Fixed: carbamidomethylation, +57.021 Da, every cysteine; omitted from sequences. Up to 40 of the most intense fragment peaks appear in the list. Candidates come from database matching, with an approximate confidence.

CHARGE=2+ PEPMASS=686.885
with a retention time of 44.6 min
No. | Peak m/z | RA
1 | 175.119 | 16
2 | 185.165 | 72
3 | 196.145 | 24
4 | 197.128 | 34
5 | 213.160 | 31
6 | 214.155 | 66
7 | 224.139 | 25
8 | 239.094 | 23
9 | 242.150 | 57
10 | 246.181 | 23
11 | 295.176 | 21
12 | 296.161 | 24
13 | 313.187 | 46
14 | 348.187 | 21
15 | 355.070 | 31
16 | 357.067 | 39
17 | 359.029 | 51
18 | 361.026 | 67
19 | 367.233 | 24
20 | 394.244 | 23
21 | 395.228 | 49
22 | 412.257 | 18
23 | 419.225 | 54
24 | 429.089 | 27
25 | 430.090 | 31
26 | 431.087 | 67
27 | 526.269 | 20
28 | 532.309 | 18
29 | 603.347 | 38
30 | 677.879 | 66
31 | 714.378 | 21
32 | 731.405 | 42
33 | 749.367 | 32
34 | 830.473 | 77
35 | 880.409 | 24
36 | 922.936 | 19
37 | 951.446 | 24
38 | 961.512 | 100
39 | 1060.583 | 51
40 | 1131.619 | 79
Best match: QLAVMVQAIANSK
Match confidence: firm
Modifications: none | Elemental formula: C59H105N17O18S | Calculated monoisotopic mass: 1371.7544 Da | Bonds covered: 9 of 12 | Neutral mass: 1371.755 Da | Stretches of unproven order: Q1-L2, N11-K13
Peak assignments:
- y3, 348.19
- y4, 419.23
- y5, 532.31
- y6, 603.35
- y7, 731.41
- y8, 830.47
- y9, 961.51
- y10, 1060.58
- y11, 1131.62
- b2, 242.15
- b3, 313.19
- b4, 412.26
- y7-NH3, 714.38
- b2-H2O, 224.14
- b3-H2O, 295.18
- b3-NH3, 296.16
- b4-H2O, 394.24
- b4-NH3, 395.23
- b5-NH3, 526.27
- a2, 214.16
- prec-H2O++, 677.88

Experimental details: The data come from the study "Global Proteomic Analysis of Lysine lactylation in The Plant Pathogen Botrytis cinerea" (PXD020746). Experimental condition: organism: Botrytis cinerea; strain: B05.10; material: mycelium; genotype: wild type; medium: YEPD; extract: anti-lactyllysine enriched tryptic peptides. Proteins were digested with trypsin. MS2 spectra: HCD, acquired on Q Exactive HF.